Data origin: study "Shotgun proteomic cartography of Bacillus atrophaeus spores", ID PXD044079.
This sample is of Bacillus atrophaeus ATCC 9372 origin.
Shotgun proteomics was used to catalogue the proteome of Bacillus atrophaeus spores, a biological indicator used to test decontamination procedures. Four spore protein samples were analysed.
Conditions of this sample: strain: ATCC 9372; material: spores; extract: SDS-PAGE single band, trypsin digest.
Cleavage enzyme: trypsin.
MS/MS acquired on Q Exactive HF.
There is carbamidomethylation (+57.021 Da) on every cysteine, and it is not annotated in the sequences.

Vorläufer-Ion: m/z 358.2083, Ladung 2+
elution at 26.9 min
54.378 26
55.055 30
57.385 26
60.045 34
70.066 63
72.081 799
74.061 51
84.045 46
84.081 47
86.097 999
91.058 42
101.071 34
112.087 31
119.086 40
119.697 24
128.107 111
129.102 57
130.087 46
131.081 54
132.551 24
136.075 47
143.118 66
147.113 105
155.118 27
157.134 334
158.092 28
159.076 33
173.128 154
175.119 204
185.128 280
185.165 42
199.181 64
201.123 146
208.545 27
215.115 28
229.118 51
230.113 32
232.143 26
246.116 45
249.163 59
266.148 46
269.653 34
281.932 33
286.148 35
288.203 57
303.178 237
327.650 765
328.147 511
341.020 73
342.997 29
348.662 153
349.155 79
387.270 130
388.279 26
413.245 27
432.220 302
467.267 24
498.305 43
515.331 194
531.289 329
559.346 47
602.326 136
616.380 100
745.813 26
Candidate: LAVEAGR (confidence 99%)
Modifications: none
Cleavages seen: 6 of 6
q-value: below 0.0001
Source protein: Thiazole synthase (thiG, A0ABM5LUS8)
Location: 223-229
Taxon: Bacillus atrophaeus
Neutral mass: 714.402 Da
Residues the ladder does not order: none
Interpreted peaks: imm V at 72.081; imm E-H2O at 84.045; imm L/I at 86.097; imm R-NH3 at 112.087; a2 at 157.134; y1-NH3 at 158.092; y1 at 175.119; b2 at 185.128; internal VE-CO at 201.123; y2-NH3 at 215.115; internal VE at 229.118; y2 at 232.143; y5(2+) at 266.148; y3-NH3 at 286.148; y3 at 303.178; y4 at 432.220; y5 at 531.289; y6 at 602.326